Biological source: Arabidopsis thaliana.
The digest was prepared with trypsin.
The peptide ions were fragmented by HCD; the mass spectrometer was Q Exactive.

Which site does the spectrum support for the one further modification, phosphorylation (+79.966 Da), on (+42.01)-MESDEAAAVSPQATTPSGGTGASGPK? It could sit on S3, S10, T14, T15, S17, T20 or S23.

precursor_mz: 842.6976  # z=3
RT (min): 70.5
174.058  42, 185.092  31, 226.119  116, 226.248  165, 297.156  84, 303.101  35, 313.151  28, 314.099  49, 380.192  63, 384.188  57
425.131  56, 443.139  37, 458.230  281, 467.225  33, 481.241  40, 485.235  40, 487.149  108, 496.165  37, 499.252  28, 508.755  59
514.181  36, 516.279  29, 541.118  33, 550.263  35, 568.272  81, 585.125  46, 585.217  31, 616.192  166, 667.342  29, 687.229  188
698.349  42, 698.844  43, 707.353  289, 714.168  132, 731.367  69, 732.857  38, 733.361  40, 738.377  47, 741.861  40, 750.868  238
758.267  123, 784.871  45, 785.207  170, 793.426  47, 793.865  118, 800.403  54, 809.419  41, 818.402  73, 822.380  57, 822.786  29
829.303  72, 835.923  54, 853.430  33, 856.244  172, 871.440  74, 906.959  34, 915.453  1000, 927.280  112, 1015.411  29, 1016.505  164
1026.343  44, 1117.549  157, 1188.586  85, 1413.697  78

When tested against y17^2 at 750.868, b6 at 785.207 and b7 at 856.244, the placement at S3 holds and the placement at S10 does not. ion(s): y16^2 at 707.353, y17^2 at 750.868 and b7 at 856.244 | fits: S3 | does not fit: T14. Looking at y16^2 at 707.353, y17^2 at 750.868 and b7 at 856.244, the match is with S3, not with T15. The site is S3, that is, (+42.01)-MES(+79.97)DEAAAVSPQATTPSGGTGASGPK.

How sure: near certain, 99%
Marked peaks: {"y11": 915.453, "y16^2": 707.353, "y11^2": 458.230, "y17^2": 750.868, "b6-H3PO4": 687.229, "b7": 856.244, "b6": 785.207, "b5-H3PO4": 616.192, "y12": 1016.505, "y13": 1117.549, "b5": 714.168, "b7-H3PO4": 758.267, "int. PQ": 226.119, "b8": 927.280, "b4-H3PO4": 487.149, "y14": 1188.586, "int. PQA": 297.156, "y16": 1413.697, "y20^2": 871.440, "y10": 818.402, "b8-H3PO4": 829.303, "y9": 731.367, "y12^2": 508.755, "int. SPQA": 384.188, "y18^2": 800.403, "y19^2": 835.923, "b4": 585.125, "b9": 1026.343, "y16-NH3^2": 698.844, "b1": 174.058, "y16-H2O^2": 698.349, "y17-H2O^2": 741.861, "b2": 303.101, "y21^2": 906.959, "int. ES(+79.97)DE": 541.118, "int. SP": 185.092, "b10-H3PO4": 1015.411, "y6": 516.279, "y6-NH3": 499.252, "int. SPQ": 313.151}